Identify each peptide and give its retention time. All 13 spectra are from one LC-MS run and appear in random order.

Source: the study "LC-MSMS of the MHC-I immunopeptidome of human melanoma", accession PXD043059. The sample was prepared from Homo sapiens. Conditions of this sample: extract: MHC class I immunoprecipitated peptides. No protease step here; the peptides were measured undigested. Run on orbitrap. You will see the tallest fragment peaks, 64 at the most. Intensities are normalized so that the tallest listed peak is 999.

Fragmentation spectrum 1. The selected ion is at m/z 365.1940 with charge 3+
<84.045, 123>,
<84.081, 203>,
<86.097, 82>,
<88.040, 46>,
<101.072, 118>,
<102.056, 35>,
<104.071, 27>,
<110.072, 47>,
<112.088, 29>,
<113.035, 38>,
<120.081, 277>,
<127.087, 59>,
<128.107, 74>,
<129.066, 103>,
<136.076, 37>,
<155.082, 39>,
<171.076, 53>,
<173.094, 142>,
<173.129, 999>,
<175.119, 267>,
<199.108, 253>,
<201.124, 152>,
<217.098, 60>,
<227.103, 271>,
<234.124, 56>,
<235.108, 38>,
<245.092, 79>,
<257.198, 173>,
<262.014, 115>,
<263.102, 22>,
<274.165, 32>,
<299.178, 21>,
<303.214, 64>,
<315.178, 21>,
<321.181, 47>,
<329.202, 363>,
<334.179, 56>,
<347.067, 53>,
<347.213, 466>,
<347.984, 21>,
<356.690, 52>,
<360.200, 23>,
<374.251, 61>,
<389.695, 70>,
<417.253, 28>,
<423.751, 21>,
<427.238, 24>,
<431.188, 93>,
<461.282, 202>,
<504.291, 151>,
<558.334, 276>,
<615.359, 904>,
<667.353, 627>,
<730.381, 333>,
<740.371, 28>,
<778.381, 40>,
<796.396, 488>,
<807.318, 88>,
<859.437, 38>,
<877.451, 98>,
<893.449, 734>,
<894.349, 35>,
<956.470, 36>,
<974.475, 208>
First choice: TVPEYSNKR
Assignment confidence: high
Fragment ions: immonium E-H2O 84.045, immonium K-NH3 84.081, immonium E 102.056, immonium R-NH3 112.088, immonium Y 136.076, a2 173.129, y1 175.119, b2 201.124, y2 303.214, y5²⁺ 334.179, y6-H2O²⁺ 389.695, y3 417.253, y4 504.291, y5 667.353, y6-H2O 778.381, y6 796.396, y7 893.449
RT: 21.8 min

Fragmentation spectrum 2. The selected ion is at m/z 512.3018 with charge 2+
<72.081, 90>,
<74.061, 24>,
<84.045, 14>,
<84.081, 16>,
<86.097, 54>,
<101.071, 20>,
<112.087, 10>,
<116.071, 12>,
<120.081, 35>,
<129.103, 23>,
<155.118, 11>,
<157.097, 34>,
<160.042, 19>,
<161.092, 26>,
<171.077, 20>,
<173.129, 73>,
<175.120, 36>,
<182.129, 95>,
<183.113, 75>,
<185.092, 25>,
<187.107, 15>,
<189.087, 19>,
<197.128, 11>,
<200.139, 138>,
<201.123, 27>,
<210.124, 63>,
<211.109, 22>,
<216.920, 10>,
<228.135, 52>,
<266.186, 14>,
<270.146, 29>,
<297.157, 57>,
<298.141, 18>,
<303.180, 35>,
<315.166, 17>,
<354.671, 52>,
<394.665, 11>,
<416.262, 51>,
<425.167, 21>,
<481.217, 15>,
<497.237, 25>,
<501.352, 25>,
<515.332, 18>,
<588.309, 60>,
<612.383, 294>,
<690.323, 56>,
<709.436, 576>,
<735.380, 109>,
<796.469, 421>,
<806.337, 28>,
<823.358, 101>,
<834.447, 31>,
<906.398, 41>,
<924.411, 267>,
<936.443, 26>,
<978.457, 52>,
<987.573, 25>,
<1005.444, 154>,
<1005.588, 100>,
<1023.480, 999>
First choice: QVSPPVIAGR
Assignment confidence: high
Fragment ions: immonium V 72.081, immonium Q-NH3 84.045, immonium L/I 86.097, a1 101.071, immonium R-NH3 112.087, internal SP-CO 157.097, y1 175.120, internal SP 185.092, internal VS 187.107, internal PV 197.128, a2 200.139, b2-H2O 210.124, b2-NH3 211.109, b2 228.135, b3-H2O 297.157, b3-NH3 298.141, y3 303.180, b3 315.166, y4 416.262, y5 515.332, y6 612.383, y7 709.436, y8 796.469
RT: 48.8 min

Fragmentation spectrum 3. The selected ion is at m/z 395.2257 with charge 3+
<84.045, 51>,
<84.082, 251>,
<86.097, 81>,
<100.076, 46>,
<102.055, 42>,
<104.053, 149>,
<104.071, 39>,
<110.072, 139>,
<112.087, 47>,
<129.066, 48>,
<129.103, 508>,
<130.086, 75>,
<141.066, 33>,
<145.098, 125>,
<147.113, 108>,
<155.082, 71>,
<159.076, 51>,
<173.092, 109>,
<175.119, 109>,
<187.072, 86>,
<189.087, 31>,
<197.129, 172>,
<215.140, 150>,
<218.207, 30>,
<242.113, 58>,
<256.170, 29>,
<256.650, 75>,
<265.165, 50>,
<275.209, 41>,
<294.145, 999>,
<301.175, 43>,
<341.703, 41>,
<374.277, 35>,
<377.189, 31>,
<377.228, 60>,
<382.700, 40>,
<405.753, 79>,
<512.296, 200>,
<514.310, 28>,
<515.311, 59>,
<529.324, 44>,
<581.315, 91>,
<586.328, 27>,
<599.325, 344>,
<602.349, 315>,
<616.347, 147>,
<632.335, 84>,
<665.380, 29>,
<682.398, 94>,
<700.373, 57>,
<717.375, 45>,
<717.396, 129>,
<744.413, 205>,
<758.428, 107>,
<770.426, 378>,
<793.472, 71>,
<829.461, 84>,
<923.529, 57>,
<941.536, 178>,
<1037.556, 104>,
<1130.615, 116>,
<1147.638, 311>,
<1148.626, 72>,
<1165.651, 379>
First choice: EIMKGNHVKK
Assignment confidence: high
Fragment ions: immonium E-H2O 84.045, immonium K-NH3 84.082, immonium L/I 86.097, a1 102.055, immonium M 104.053, immonium H 110.072, y1-H2O 129.103, y1-NH3 130.086, y1 147.113, a2 215.140, y4²⁺ 256.170, y2 275.209, y6²⁺ 341.703, y3 374.277, y7²⁺ 405.753, y6-NH3 665.380, y6 682.398, y7-NH3 793.472, y8 941.536, b9 1037.556
RT: 13.0 min

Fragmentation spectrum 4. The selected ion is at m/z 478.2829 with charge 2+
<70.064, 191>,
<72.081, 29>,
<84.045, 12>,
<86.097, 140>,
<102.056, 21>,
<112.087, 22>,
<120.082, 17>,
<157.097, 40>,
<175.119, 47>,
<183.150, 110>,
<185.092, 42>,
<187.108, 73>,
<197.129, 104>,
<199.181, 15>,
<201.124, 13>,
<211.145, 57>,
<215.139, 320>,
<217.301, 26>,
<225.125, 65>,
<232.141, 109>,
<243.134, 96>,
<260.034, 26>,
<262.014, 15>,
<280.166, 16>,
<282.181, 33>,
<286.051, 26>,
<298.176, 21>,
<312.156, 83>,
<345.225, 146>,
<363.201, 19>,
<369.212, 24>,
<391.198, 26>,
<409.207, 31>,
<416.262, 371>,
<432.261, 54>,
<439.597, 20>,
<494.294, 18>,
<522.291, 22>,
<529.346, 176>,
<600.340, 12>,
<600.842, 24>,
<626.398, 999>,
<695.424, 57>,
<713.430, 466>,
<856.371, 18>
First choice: ELSPLALGR
Assignment confidence: high
Fragment ions: immonium P 70.064, immonium E-H2O 84.045, immonium L/I 86.097, a1 102.056, immonium R-NH3 112.087, internal SP-CO 157.097, y1 175.119, internal PL-CO 183.150, internal SP 185.092, internal LS 201.124, internal PL 211.145, a2 215.139, b2-H2O 225.125, y2 232.141, b2 243.134, internal LSP-H2O 280.166, internal PLA 282.181, internal LSP 298.176, b3-H2O 312.156, y3 345.225, internal SPLA 369.212, b4-H2O 409.207, y4 416.262, b5-H2O 522.291, y5 529.346, y6 626.398, y7-H2O 695.424, y7 713.430
RT: 65.2 min

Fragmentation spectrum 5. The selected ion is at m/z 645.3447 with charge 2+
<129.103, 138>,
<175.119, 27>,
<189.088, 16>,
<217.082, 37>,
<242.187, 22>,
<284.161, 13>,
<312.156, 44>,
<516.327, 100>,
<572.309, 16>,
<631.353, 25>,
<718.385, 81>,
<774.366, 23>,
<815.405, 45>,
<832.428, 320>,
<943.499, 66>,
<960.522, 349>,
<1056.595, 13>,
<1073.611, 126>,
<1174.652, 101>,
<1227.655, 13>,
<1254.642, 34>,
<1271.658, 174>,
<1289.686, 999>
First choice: DTIKNSDKNVR
Assignment confidence: high
Fragment ions: y1 175.119, a2 189.088, b2 217.082, internal IK 242.187, b3-H2O 312.156, y4 516.327, b5 572.309, y5 631.353, y6 718.385, b7 774.366, y7-NH3 815.405, y7 832.428, y8-NH3 943.499, y8 960.522, y9 1073.611, y10 1174.652, p 1289.686
RT: 15.1 min

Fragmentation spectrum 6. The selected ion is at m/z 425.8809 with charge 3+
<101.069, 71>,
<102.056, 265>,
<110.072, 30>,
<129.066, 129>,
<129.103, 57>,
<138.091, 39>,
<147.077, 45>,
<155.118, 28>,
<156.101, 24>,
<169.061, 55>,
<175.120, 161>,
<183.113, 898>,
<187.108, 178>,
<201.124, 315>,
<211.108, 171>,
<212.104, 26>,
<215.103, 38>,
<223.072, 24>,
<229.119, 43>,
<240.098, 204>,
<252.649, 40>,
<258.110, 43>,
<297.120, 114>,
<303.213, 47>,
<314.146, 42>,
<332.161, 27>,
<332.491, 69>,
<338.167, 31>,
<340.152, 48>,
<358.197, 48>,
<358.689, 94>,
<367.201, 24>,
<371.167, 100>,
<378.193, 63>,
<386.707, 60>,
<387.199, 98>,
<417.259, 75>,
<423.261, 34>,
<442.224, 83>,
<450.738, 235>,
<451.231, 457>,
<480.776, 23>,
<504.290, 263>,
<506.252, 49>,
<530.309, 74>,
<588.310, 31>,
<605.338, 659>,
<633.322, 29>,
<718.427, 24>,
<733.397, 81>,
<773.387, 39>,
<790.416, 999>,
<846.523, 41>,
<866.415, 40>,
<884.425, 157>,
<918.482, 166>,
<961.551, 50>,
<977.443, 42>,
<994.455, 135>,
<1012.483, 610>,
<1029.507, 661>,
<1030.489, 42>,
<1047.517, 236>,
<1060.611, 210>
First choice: EVEQGQTSNKR
Assignment confidence: high
Fragment ions: a1 102.056, y1 175.120, a2 201.124, b2-H2O 211.108, b2 229.119, internal EQ-H2O 240.098, y4²⁺ 252.649, internal EQ 258.110, y2 303.213, internal QGQ 314.146, b3-H2O 340.152, y6-H2O²⁺ 358.197, y6-NH3²⁺ 358.689, y6²⁺ 367.201, y7-H2O²⁺ 386.707, y7-NH3²⁺ 387.199, y3 417.259, y8-H2O²⁺ 450.738, y8-NH3²⁺ 451.231, y4 504.290, y5-NH3 588.310, y5 605.338, y6 733.397, y7-NH3 773.387, y7 790.416, y8 918.482, y9-H2O 1029.507, y9-NH3 1030.489, y9 1047.517
RT: 11.2 min

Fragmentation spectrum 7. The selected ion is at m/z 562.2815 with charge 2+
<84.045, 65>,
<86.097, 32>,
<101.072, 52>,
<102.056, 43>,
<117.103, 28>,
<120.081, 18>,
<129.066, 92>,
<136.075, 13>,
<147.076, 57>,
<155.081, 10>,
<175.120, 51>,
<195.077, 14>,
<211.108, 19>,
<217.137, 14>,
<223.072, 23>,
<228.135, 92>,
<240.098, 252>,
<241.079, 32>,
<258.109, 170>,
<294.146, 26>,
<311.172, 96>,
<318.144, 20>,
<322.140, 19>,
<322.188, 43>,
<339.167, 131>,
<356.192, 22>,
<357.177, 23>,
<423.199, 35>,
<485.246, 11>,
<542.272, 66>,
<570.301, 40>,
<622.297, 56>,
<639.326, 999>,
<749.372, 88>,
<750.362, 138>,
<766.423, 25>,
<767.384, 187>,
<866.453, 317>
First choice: EQVQPGYFR
Assignment confidence: high
Fragment ions: immonium E-H2O 84.045, immonium Q 101.072, a1 102.056, immonium F 120.081, immonium Y 136.075, internal PG 155.081, y1 175.120, internal QV 228.135, b2-H2O 240.098, b2-NH3 241.079, b2 258.109, internal PGY 318.144, y2 322.188, b3-H2O 339.167, internal QVQ 356.192, b3 357.177, y3 485.246, y4 542.272, y5-NH3 622.297, y5 639.326, y6-NH3 750.362, y6 767.384, y7 866.453
RT: 47.3 min

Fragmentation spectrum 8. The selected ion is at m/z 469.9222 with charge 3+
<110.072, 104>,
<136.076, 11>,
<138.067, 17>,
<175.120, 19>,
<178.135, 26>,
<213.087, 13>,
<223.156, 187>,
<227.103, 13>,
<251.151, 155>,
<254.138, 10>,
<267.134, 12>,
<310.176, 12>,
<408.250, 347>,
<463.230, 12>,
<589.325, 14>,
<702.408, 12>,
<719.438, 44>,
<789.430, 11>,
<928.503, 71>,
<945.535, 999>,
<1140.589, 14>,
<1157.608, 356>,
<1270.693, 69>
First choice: HLPDPEIFRQR
Assignment confidence: high
Fragment ions: immonium H 110.072, y1 175.120, internal PD 213.087, a2 223.156, internal PE 227.103, b2 251.151, b4 463.230, y4-NH3 589.325, y5-NH3 702.408, y5 719.438, y7-NH3 928.503, y7 945.535, y9-NH3 1140.589, y9 1157.608, y10 1270.693
RT: 54.1 min

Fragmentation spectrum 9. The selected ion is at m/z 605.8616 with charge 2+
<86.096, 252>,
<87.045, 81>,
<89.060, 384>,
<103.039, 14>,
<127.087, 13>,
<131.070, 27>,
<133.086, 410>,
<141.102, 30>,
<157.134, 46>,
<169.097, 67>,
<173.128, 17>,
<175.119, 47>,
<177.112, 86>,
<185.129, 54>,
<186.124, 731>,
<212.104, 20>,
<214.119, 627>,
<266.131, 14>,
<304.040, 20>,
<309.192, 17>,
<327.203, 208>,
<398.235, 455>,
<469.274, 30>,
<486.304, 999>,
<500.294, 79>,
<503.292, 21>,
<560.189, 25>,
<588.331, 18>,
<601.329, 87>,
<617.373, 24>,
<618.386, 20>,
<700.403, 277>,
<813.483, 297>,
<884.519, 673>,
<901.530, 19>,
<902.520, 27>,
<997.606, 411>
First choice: NVIAIVDPLTR
Assignment confidence: high
Fragment ions: immonium L/I 86.096, internal IA-CO 157.134, y1 175.119, internal IA 185.129, a2 186.124, b2 214.119, b3-H2O 309.192, b3 327.203, y4-NH3 469.274, y4 486.304, y5 601.329, y6 700.403, y7 813.483, y8 884.519, y9 997.606
RT: 83.3 min

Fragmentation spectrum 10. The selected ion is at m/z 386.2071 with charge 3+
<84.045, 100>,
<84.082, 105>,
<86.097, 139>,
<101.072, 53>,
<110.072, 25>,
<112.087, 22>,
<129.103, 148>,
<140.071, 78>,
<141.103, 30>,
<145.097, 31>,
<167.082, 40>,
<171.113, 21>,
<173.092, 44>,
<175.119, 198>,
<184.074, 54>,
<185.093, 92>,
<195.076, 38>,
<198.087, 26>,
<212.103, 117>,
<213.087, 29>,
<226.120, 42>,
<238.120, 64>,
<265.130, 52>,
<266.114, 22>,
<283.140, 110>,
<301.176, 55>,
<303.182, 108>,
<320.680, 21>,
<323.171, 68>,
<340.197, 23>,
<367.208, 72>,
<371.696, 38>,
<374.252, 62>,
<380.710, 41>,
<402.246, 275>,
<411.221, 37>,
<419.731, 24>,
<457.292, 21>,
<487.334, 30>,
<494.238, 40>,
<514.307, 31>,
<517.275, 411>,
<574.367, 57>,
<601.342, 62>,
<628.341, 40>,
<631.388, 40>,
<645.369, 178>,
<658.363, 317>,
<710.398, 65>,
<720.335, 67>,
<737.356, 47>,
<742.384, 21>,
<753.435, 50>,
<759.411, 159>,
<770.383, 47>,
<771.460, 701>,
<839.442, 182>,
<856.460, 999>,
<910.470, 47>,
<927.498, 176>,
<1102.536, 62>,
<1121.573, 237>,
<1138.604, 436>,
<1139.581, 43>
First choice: QTAPNKDVQR
Assignment confidence: high
Fragment ions: immonium Q-NH3 84.045, immonium K-NH3 84.082, a1 101.072, immonium R-NH3 112.087, internal TA-CO 145.097, internal TA 173.092, y1 175.119, b2-H2O 212.103, b2-NH3 213.087, b3-H2O 283.140, y2 303.182, internal PNK 340.197, y6-NH3²⁺ 371.696, y3 402.246, y7-H2O²⁺ 419.731, b5-H2O 494.238, y4 517.275, y5-NH3 628.341, y5 645.369, b7-H2O 737.356, y6-NH3 742.384, y6 759.411, y7-NH3 839.442, y7 856.460, y8-NH3 910.470, y8 927.498
RT: 15.3 min

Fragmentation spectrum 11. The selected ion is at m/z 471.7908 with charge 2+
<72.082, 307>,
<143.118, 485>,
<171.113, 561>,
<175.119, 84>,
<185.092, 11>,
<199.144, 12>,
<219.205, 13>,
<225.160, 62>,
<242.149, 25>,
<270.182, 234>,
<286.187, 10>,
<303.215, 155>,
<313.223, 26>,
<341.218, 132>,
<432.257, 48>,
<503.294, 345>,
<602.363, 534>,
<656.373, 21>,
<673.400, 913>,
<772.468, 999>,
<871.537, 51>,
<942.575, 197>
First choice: AVVAVAEKR
Assignment confidence: high
Fragment ions: immonium V 72.082, a2 143.118, b2 171.113, y1 175.119, internal VV 199.144, internal AVA 242.149, b3 270.182, y2-NH3 286.187, y2 303.215, a4 313.223, b4 341.218, y3 432.257, y4 503.294, y5 602.363, y6-NH3 656.373, y6 673.400, y7 772.468, y8 871.537, p 942.575
RT: 26.4 min

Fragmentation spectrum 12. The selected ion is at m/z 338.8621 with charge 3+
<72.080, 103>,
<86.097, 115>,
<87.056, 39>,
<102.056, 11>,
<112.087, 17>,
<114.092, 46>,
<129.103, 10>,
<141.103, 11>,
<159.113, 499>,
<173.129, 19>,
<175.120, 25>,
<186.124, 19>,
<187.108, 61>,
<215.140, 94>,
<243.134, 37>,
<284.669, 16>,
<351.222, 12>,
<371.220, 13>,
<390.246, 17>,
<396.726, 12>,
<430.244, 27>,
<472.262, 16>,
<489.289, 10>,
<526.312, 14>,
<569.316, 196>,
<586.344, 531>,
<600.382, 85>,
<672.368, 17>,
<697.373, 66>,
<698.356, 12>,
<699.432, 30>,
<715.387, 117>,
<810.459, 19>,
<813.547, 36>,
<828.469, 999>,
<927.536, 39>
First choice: SVLEPTRGR
Assignment confidence: high
Fragment ions: immonium V 72.080, immonium L/I 86.097, immonium E 102.056, immonium R-NH3 112.087, a2 159.113, y1 175.120, b2 187.108, internal LE-CO 215.140, internal LE 243.134, y5-H2O²⁺ 284.669, y3-NH3 371.220, y4-NH3 472.262, y4 489.289, y5-NH3 569.316, y5 586.344, y6-H2O 697.373, y6-NH3 698.356, y6 715.387, y7-H2O 810.459, y7 828.469, y8 927.536
RT: 26.6 min

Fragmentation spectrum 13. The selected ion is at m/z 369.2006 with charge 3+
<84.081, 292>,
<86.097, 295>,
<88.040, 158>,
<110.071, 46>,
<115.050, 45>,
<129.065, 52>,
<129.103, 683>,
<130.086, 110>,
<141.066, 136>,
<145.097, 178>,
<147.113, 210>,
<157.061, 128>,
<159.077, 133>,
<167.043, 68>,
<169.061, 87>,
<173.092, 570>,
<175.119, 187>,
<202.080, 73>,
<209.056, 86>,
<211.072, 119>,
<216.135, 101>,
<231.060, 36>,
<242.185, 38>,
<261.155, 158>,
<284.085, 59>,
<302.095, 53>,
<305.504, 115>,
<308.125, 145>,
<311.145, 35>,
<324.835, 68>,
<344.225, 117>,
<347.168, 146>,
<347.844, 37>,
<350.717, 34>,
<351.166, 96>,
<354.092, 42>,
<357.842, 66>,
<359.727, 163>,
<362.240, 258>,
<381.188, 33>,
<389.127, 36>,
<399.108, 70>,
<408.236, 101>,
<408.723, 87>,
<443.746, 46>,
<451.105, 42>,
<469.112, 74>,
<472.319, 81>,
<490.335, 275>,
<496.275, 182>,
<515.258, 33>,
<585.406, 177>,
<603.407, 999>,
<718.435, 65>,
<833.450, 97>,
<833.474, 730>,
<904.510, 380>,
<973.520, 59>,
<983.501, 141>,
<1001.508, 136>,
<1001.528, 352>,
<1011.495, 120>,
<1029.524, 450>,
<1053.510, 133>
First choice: NSADDIKSKK
Assignment confidence: high
Fragment ions: immonium K-NH3 84.081, immonium L/I 86.097, immonium D 88.040, y1-H2O 129.103, y1-NH3 130.086, internal SA-H2O 141.066, y1 147.113, internal SA 159.077, b2 202.080, internal KS 216.135, internal DD 231.060, internal IK 242.185, y6²⁺ 359.727, y3 362.240, y7-H2O²⁺ 408.236, y7-NH3²⁺ 408.723, y4 490.335, y9²⁺ 496.275, y5-H2O 585.406, y7 833.474, y8 904.510
RT: 12.4 min